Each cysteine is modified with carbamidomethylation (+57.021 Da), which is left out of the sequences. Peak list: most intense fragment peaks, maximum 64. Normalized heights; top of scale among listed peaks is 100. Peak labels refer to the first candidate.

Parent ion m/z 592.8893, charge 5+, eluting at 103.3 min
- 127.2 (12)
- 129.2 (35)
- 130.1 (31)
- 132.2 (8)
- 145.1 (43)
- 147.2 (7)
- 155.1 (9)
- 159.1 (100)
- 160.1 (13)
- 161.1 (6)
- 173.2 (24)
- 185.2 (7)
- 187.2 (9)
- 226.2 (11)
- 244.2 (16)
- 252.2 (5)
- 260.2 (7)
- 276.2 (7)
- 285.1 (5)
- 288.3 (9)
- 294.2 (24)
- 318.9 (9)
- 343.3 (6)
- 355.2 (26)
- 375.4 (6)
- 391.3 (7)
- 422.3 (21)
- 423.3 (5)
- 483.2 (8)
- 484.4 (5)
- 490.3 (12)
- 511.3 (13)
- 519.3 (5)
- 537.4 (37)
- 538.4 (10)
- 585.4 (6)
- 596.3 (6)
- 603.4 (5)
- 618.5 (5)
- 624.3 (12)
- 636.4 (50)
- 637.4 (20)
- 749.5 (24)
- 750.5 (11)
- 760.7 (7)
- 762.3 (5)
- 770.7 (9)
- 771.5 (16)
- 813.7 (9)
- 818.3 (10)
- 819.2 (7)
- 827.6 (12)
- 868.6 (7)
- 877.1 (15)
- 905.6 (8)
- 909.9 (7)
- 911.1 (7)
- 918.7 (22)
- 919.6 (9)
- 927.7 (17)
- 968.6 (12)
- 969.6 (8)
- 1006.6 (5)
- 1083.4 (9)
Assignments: y1-H2O = 129.2; a2 = 145.1; y1 = 147.2; b2-H2O = 155.1; imm(W) = 159.1; b2 = 173.2; b3 = 260.2; y2-H2O = 276.2; y2 = 294.2; y5++ = 318.9; y6++ = 375.4; y3 = 422.3; y3 isotope = 423.3; y4 = 537.4; y4 isotope = 538.4; y5-H2O = 618.5; y5 = 636.4; y5 isotope = 637.4; y6 = 749.5; y6 isotope = 750.5; y12++ = 760.7; y13++ = 818.3; y15++ = 968.6; y18++ = 1083.4
Leading candidate: ATSGDNHLGGDDWDDRIVTWLVDKFK [firm]
Modifications: none; Chemical formula: C131H194N36O43; Calculated monoisotopic mass: 2959.4100 Da; Cleavages seen: 12 of 25; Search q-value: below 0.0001; Source protein: Chaperone protein DnaK (dnaK, A0QQC8); Residues: 192-217; Species: Mycolicibacterium smegmatis; Order not fixed by the main ion series: A1-T2, G4-L8, G9-D11, D12-W13, D15-W20

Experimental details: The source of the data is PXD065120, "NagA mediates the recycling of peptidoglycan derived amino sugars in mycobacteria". Sample source (organism): Mycolicibacterium smegmatis. Recorded for this sample: material: whole cells; medium: Middlebrook 7H9; time: mid-exponential phase (OD600 0.8); genotype: wild type. The proteins underwent trypsin digestion. Which instrument? Orbitrap Fusion. Fragment m/z values are accurate only to about 0.5.